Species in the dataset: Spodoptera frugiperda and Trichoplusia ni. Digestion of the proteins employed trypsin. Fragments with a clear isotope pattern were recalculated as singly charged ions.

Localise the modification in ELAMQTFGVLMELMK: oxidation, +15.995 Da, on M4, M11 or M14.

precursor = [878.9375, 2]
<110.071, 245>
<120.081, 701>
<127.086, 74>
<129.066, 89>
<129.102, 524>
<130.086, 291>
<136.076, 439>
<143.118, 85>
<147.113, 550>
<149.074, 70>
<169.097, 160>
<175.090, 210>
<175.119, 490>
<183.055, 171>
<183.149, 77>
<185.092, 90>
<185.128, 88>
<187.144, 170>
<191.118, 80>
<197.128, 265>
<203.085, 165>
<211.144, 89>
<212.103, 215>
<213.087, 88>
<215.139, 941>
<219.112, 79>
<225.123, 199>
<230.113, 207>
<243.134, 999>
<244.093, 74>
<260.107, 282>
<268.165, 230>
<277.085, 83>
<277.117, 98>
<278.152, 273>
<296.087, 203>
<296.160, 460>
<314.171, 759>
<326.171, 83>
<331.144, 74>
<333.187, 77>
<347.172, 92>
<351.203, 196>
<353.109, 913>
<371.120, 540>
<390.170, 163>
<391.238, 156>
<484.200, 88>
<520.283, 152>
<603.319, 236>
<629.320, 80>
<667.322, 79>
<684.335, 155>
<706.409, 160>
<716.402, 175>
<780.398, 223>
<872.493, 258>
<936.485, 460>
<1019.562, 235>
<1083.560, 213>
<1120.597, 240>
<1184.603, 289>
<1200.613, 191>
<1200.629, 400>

The modification resides on M11; written in full, ELAMQTFGVLM[Oxidation]ELMK. A modification at M11 accounts for y2 at 278.152, y3 at 391.238 and y4 at 520.283, whereas one at M14 does not. There is a fit between y6 at 780.398, y8 at 936.485 and y10 at 1184.603 and M11, and none between y6 at 780.398, y8 at 936.485 and y10 at 1184.603 and M4.

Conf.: 0.99
Identified fragments: 120.081 -> imm. F, 129.102 -> y1-H2O, 130.086 -> y1-NH3, 147.113 -> y1, 175.090 -> int. AM-CO, 185.128 -> int. LA, 203.085 -> int. AM, 212.103 -> int. QT-H2O, 215.139 -> a2, 225.123 -> b2-H2O, 230.113 -> int. QT, 243.134 -> b2, 260.107 -> int. MQ, 277.085 -> int. M[Oxidation]E, 278.152 -> y2, 296.160 -> b3-H2O, 314.171 -> b3, 331.144 -> int. AMQ, 390.170 -> int. LM[Oxidation]E, 391.238 -> y3, 520.283 -> y4, 603.319 -> y5-CH4SO, 667.322 -> y5, 716.402 -> y6-CH4SO, 780.398 -> y6, 872.493 -> y8-CH4SO, 936.485 -> y8, 1019.562 -> y9-CH4SO, 1083.560 -> y9, 1184.603 -> y10